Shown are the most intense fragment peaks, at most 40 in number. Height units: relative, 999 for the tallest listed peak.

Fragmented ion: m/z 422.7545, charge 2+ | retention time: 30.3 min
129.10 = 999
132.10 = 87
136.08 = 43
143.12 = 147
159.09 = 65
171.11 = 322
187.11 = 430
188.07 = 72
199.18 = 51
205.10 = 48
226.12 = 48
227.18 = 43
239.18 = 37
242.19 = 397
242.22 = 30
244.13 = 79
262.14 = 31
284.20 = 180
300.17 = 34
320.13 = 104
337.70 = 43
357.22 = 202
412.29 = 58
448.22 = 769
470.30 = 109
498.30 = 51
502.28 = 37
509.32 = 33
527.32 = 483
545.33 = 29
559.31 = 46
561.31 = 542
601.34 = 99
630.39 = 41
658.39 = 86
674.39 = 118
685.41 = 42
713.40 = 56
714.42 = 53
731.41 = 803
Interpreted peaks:
y1 +W	205.10
y2 +D	320.13
y3 +K	448.22
y4 +I	561.31
y5 +I	674.39
y5++	337.70
y6 +G	731.41
b2 +IG	171.11
b3 +I	284.20
y6-H2O	713.40
a2	143.12
internal II-CO	199.18
internal II	227.18
internal IK	242.19
internal KD	244.13
internal IKD	357.22
internal GIIK	412.29
internal IIKD	470.30
imm W	159.09
Best match: IGIIKDW [99%]
Mods: none
Error: +10.7 ppm
Intensity explained: 60%
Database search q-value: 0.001

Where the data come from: The biological source of the sample is Desulfofundulus sp. TPOSR. Recorded for this sample: strain: TPOSR (DSM 110707); genome: GCF_011393055.1; material: cells; treatment: methanol (20 mM) as electron donor; time: mid-exponential phase. Peptides were generated by digestion with trypsin. The spectra come from Orbitrap Exploris 480, and fragmentation was by HCD.